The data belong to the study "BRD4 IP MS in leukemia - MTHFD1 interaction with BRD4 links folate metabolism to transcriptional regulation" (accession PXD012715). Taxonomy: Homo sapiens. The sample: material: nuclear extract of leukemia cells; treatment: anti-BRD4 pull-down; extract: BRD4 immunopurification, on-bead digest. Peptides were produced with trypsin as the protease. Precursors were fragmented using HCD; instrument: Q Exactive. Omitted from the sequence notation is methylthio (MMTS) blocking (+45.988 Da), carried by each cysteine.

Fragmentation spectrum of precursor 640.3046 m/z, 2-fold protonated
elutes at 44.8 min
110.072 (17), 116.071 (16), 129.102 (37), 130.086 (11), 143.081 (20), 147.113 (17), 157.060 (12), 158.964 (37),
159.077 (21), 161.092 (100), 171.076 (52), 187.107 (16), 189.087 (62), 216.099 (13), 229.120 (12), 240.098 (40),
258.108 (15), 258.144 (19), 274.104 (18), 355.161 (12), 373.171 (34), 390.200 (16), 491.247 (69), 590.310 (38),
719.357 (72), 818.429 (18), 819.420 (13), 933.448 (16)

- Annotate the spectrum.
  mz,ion
129.102,y1-H2O
130.086,y1-NH3
147.113,y1
159.077,int SA
161.092,a2
171.076,b2-H2O
189.087,b2
216.099,int TN
229.120,int VE
258.108,b3-H2O
258.144,y2-H2O
274.104,int SAD
373.171,y3-NH3
390.200,y3
491.247,y4
590.310,y5
719.357,y6
818.429,y7
933.448,y8

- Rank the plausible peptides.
  TSSADVEVTNEK
Estimated confidence: secure

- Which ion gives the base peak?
  The peak at m/z 161.092 is a2: the first 2 residues (TS), charge 1+, minus CO.